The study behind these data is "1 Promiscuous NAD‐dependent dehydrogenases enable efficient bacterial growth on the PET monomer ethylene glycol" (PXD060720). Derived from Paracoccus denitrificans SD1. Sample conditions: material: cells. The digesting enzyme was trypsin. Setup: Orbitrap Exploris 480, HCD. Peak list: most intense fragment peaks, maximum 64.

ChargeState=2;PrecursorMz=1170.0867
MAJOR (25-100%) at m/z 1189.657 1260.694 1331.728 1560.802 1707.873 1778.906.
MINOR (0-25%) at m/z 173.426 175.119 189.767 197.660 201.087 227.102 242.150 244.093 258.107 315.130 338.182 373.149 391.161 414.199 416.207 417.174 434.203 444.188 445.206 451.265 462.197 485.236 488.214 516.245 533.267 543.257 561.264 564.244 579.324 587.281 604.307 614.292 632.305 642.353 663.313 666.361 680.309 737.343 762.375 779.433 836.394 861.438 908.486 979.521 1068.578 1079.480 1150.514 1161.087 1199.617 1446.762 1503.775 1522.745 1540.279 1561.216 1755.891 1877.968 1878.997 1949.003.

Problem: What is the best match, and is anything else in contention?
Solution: FGGEAVAFGGDAAPLAELSQLYR [99%]

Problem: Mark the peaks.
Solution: y1 (175.119) | y2 (338.182) | y3 (451.265) | y4 (579.324) | y5 (666.361) | y6 (779.433) | y7 (908.486) | y8 (979.521) | y10 (1189.657) | y11 (1260.694) | y12 (1331.728) | y13 (1446.762) | y14 (1503.775) | y15 (1560.802) | y16 (1707.873) | y17 (1778.906) | y18 (1877.968) | y19 (1949.003) | b4 (391.161) | b5 (462.197) | b6 (561.264) | b7 (632.305) | b9 (836.394) | b12 (1079.480) | b13 (1150.514) | b4-H2O (373.149) | b5-H2O (444.188) | b6-H2O (543.257) | b7-H2O (614.292) | a5 (434.203) | a7 (604.307) | prec-H2O^2+ (1161.087) | internal EA (201.087) | internal QL (242.150) | internal GGE (244.093) | internal GEA (258.107) | internal GGEA (315.130)

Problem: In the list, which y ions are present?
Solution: y1, y2, y3, y4, y5, y6, y7, y8, y10, y11, y12, y13, y14, y15, y16, y17, y18 and y19.

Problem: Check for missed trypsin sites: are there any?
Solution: No.

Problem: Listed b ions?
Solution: b4, b5, b6, b7, b9, b12 and b13.

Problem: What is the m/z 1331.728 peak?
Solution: For m/z 1331.728, the assignment is y12: the last 12 residues (AAPLAELSQLYR), charge 1+.